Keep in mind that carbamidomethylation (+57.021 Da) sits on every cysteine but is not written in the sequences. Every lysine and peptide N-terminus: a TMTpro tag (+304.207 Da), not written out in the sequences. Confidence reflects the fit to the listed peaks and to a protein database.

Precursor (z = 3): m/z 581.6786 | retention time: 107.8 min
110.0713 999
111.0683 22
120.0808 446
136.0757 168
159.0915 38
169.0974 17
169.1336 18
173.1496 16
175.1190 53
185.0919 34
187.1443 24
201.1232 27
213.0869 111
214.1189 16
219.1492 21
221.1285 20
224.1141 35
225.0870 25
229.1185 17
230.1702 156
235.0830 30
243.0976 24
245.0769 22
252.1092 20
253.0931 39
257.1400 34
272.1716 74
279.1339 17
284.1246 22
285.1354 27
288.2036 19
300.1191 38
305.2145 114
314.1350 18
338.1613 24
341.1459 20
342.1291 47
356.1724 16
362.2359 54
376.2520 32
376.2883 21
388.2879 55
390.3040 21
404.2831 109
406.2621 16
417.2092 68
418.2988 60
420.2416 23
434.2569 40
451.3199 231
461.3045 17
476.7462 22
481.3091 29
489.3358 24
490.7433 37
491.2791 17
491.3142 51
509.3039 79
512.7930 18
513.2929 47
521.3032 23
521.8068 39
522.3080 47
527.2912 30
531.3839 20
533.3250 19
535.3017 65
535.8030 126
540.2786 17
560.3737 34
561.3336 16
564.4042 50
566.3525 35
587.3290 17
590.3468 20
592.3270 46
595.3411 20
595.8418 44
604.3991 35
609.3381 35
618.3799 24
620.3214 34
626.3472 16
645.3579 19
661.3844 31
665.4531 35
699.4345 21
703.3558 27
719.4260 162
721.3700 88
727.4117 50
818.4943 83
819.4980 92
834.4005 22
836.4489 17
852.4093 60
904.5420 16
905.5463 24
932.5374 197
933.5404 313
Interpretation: EGETMILTLK
Match confidence: high
Mods: only the fixed ones
Chemical formula: C65[13C]14H137N13[15N]4O23S
Mass error: -0.3 ppm
Matched intensity: 13%
Backbone bonds with an ion: 8 of 9
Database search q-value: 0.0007
Taxon: Homo sapiens
Peak identities:
intact tag 305.2145
a1 406.2621
b1 434.2569
y1 451.3199
b2 491.2791
y2 564.4042
a3 592.3270
b3 620.3214
y3 665.4531
b4-H2O 703.3558
b4 721.3700
b5-H2O 834.4005
b5 852.4093

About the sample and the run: Taxonomy: Homo sapiens. Proteins were cut into peptides with trypsin. Mass spectrometer: Orbitrap Exploris 480. Fragmentation method: HCD.